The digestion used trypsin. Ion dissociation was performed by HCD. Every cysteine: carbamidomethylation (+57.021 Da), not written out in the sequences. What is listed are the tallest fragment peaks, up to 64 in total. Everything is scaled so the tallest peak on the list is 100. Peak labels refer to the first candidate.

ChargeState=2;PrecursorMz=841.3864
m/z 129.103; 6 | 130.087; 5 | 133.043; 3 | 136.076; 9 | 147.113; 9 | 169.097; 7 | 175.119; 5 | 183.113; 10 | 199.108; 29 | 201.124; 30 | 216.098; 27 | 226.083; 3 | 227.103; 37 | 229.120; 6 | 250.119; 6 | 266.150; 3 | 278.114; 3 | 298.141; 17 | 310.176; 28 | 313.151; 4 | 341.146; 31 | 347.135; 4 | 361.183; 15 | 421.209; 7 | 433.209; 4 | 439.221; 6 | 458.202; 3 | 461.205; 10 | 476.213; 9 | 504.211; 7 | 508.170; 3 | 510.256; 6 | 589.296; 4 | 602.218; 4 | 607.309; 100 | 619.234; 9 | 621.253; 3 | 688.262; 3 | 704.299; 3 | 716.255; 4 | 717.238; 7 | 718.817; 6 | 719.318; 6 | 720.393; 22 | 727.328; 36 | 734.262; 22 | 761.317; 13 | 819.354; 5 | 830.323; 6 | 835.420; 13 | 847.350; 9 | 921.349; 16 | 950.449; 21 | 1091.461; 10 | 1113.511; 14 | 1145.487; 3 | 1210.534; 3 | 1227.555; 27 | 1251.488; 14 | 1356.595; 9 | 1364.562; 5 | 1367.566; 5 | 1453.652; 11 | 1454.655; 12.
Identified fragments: 129.10 -> y1-18 | 130.09 -> y1-17 | 136.08 -> Imm-Y | 147.11 -> y1 | 169.10 -> internal PA | 199.11 -> internal PE-28 | 201.12 -> a2 | 227.10 -> internal PE | 229.12 -> b2 | 250.12 -> internal NY-28 | 278.11 -> internal NY | 298.14 -> internal PAE | 310.18 -> y2 | 341.15 -> internal PEN | 421.21 -> y3-18 | 439.22 -> y3 | 461.21 -> internal PAEY | 504.21 -> internal PENY | 508.17 -> internal NYDD | 510.26 -> y4 | 589.30 -> y5-18 | 607.31 -> y5 | 619.23 -> internal PENYD | 718.82 -> y12-17^2+ | 719.32 -> y12-17^2+ M+1 | 720.39 -> y6 | 727.33 -> y12^2+ | 734.26 -> internal PENYDD | 819.35 -> a7 | 830.32 -> b7-17 | 835.42 -> y7 | 847.35 -> b7 | 950.45 -> y8 | 1113.51 -> y9 | 1210.53 -> y10-17 | 1227.56 -> y10 | 1356.60 -> y11 | 1453.65 -> y12 | 1454.66 -> y12 M+1
Possible peptides:
#1 EVPENYDDIPAEYK, 0.99
Molecular formula: C75H108N16O28
Calculated monoisotopic mass: 1680.7519 Da
Precursor mass error: +3.8 ppm
Matched intensity: 77%
Bonds covered: 12 of 13
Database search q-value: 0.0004
Observed mass: 1680.758 Da
Termini: one end was not made by the enzyme